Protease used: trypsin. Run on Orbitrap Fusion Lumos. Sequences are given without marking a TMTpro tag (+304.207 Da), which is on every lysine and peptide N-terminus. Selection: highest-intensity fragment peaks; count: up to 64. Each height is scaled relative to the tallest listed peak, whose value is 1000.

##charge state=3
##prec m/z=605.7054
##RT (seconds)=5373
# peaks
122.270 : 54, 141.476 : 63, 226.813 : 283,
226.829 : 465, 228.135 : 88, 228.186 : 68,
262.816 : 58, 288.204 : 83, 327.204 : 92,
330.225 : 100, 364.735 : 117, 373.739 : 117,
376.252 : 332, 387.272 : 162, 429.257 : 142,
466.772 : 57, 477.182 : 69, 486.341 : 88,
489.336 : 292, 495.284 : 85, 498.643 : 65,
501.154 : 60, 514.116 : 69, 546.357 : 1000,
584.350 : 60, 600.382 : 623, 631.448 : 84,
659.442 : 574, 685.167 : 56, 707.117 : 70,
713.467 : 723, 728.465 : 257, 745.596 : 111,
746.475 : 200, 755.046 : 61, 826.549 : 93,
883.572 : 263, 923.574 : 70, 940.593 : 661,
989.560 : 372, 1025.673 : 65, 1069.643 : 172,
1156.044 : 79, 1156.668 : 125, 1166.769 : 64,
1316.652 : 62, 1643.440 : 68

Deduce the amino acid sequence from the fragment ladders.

The precursor has m/z 605.7054 and charge 3+, which gives a neutral mass of 1814.094 Da.

With water plus a proton (19.018) as the starting point, the y ladder from the C-terminus reads:
y2 288.204: +269.186 = a gap consistent with L/I + R
y3 387.272: +99.068 = V
y4 486.341: +99.069 = V
y5 600.382: +114.041 = N
y6 713.467: +113.085 = L/I
y7 826.549: +113.082 = L/I
y8 883.572: +57.023 = G
y9 940.593: +57.021 = G
y10 1069.643: +129.050 = E
y11 1156.668: +87.025 = S
Remaining mass between the last y ion and MH+: 658.43 = residues not identified by this step

b-ion ladder, read starting at the N-terminus, from a single proton (1.007):
b1 376.252: +375.245 = A with the terminal +304.21
b2 489.336: +113.084 = L/I
b3 546.357: +57.021 = G
b4 659.442: +113.085 = L/I
b5 746.475: +87.033 = S
b 989.560: +243.085 = a gap consistent with D + Q, or E + N, or G + W

Partial sequence: ALGLSEGGLLNVV{269.186}. Mass does not tell L from I, so L stands for either.

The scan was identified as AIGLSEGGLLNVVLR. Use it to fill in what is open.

- LR: calculated 269.185, observed 269.186
Whole peptide: calculated 1814.095 Da, measured 1814.094.

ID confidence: high
Peak labels:
internal LN	228.135
y2	288.204
internal LNV	327.204
b1	376.252
y3	387.272
y4	486.341
b2	489.336
b3	546.357
y5	600.382
a4	631.448
b4	659.442
y6	713.467
b5-18	728.465
b5	746.475
y7	826.549
y8	883.572
y9-17	923.574
y9	940.593
b8	989.560
y10	1069.643
y11	1156.668